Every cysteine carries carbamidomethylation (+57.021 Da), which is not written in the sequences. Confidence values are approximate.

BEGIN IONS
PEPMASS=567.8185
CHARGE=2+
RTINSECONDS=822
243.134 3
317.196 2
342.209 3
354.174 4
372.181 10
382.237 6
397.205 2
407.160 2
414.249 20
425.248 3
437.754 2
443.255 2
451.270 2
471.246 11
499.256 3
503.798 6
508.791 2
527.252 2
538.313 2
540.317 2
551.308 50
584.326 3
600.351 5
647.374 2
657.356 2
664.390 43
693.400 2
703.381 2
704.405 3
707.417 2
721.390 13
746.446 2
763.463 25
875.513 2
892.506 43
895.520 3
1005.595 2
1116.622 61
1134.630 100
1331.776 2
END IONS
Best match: ELEVIHPAAR - high
Share of listed intensity explained: 76%
Explained peaks: 1134.630: parent, 551.308: y5, 664.390: y6, 892.506: y8, 763.463: y7, 414.249: y4, 721.390: b6, 471.246: b4, 372.181: b3, 382.237: y7 2+, 354.174: b3-H2O, 243.134: b2, 584.326: b5, 693.400: a6, 443.255: a4, 703.381: b6-H2O, 647.374: y6-NH3, 317.196: y3, 746.446: y7-NH3, 1005.595: y9, 437.754: y8-H2O 2+

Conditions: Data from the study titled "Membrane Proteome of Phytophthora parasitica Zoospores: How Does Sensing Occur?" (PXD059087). Sample origin: Phytophthora nicotianae. The sample: material: zoospore flagella membrane fraction; time: zoospore stage; medium: V8 liquid medium, then 2% water agar for 7 days, zoospores released in water; extract: membrane-enriched (Mem-PER), SDS-PAGE gel band in-gel tryptic digest. The sample was digested using trypsin. Measurements were performed with timsTOF Pro as the instrument.